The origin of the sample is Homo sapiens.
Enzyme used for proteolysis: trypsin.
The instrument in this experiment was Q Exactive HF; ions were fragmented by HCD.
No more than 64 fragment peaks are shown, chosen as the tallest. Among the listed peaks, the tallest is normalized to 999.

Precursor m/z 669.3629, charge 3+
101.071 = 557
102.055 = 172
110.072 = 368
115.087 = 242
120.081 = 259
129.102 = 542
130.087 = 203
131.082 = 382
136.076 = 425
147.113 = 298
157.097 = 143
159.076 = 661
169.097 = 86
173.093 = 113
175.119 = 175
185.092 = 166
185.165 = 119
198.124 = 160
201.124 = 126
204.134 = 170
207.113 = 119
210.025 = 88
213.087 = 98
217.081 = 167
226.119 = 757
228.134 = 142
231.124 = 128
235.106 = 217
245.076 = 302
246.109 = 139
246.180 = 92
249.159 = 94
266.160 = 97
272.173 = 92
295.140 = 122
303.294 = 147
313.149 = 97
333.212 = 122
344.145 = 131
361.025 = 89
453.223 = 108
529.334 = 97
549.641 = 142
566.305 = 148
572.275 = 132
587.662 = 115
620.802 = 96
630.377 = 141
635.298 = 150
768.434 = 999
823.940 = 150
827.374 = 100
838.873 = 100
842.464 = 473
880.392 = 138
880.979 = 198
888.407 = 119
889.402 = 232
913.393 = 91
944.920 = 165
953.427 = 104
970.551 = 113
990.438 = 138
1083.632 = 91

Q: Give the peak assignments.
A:
* 147.11 = y1 +K
* 246.18 = y2 +V
* 333.21 = y3 +S
* 529.33 = y5 +PV
* 630.38 = y6 +T
* 842.46 = y8 +PD
* 970.55 = y9 +K
* 1083.63 = y10 +L
* 768.43 = y14^2
* 880.98 = y16^2 +PQ
* 587.66 = y16^3
* 159.08 = b2 +SA
* 246.11 = b3 +S
* 129.10 = y1-H2O
* 130.09 = y1-NH3
* 823.94 = y15-NH3^2
* 453.22 = b9-H2O^2
* 131.08 = a2
* 295.14 = int SPQ-H2O
* 313.15 = int SPQ
* 566.31 = int PAFHL
* 101.07 = immonium Q
* 110.07 = immonium H
* 120.08 = immonium F

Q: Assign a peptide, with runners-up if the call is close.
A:
* SASPQPAFHLKPDTPVSVK	99%